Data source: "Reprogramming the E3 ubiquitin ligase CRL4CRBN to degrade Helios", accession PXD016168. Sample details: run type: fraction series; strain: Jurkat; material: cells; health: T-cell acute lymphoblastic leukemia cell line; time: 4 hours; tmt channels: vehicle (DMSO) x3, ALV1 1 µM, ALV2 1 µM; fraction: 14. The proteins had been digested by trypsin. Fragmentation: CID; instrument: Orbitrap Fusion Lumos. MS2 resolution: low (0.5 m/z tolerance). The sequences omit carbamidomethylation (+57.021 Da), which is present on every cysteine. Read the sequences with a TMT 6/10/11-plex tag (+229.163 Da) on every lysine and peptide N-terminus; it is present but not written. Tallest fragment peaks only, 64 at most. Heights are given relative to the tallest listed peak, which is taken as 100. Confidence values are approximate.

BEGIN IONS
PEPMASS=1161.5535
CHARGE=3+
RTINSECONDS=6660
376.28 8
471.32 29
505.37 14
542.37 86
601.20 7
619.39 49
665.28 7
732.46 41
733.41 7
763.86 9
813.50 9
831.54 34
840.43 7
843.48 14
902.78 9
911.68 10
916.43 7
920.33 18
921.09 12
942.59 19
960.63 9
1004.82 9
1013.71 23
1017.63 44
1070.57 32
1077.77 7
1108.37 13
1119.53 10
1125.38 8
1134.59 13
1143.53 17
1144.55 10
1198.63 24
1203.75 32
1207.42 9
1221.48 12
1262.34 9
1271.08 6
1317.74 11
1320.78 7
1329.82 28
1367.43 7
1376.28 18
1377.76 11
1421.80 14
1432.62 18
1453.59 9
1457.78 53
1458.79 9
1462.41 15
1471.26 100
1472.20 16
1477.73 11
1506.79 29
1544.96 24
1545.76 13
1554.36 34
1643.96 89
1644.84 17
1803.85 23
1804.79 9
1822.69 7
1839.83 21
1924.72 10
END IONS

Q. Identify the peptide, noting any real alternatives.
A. {"QLAPGM(ox)VQQMQSVCSDCNGEGEVINEK": 0.98}

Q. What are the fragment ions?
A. y(1) = 376.28, b(2) = 471.32, y(2) = 505.37, b(3) = 542.37, y(3) = 619.39, b(10)(2+) = 665.28, y(4) = 732.46, y(4) 13C = 733.41, y(5)-18 or b(13)-18(2+) = 813.50, y(5) = 831.54, y(13)(2+) = 840.43, b(6) = 843.48, b(14)(2+) = 902.78, y(14)-18(2+) = 911.68, y(14)(2+) = 920.33, b(7) = 942.59, y(6) = 960.63, y(16)(2+) = 1013.71, y(7) = 1017.63, b(8) = 1070.57, y(17)(2+) = 1077.77, b(9) = 1198.63, y(9) = 1203.75, y(19)(2+) = 1207.42, b(21)(2+) or y(20)-18(2+) = 1262.34, y(20)(2+) = 1271.08, y(10) = 1317.74, y(21)(2+) = 1320.78, b(10) = 1329.82, b(23)(2+) = 1376.28, b(24)(2+) = 1432.62, b(11) = 1457.78, b(11) 13C = 1458.79, y(24)-18(2+) = 1462.41, y(24)(2+) = 1471.26, y(11) = 1477.73, y(25)(2+) = 1506.79, b(26)(2+) = 1554.36, b(13) = 1643.96, b(13) 13C = 1644.84, b(14) = 1803.85, b(14) 13C = 1804.79, y(14) = 1839.83